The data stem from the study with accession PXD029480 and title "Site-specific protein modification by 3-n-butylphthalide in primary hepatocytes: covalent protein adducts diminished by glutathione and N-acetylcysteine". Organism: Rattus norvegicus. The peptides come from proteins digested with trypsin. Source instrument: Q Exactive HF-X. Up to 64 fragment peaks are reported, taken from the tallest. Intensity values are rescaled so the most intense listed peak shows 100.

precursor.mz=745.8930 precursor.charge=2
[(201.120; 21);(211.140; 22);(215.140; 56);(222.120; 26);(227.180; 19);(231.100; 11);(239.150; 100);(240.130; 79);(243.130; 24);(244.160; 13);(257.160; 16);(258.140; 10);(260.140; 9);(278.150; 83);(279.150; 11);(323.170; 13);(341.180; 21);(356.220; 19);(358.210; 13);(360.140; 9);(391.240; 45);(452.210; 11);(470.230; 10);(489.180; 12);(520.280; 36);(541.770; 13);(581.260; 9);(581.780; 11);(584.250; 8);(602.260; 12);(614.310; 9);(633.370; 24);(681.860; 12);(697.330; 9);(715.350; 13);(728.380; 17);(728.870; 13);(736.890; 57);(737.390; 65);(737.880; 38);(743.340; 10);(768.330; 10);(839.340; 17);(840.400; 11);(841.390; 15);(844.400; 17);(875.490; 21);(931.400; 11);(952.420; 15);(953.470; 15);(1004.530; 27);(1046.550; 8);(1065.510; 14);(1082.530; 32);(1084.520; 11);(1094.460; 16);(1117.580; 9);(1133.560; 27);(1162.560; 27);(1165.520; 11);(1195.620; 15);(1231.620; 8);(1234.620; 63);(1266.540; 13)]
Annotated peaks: 239.150 (b2-H2O) | 278.150 (y2) | 240.130 (b2-NH3) | 737.390 (precursor-NH3++) | 1234.620 (y10) | 736.890 (precursor-H2O++) | 391.240 (y3) | 520.280 (y4) | 1082.530 (b9-H2O) | 1133.560 (y9) | 1004.530 (y8) | 633.370 (y5) | 875.490 (y7) | 341.180 (b3-NH3) | 356.220 (int(ELL)) | 257.160 (b2) | 841.390 (b7-NH3) | 1195.620 (b10-H2O) | 358.210 (b3) | 541.770 (b9-H2O++) | 681.860 (y11++) | 489.180 (int(TEEE)) | 840.400 (b7-H2O) | 470.230 (b4-NH3) | 260.140 (y2-H2O) | 360.140 (int(TEE))
First choice: QKTEEELLEIMK 0.99
Modifications: none; Elemental formula: C64H111N15O23S; Theoretical neutral mass: 1489.7698 Da; Error: +1.1 ppm; Cleavages seen: 9 of 11; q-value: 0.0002; Protein match: Liver carboxylesterase 1F (Ces1f, Q64573); Residues: 287-298; Observed mass: 1489.771 Da; Order not fixed by the main ion series: E6-L7, M11-K12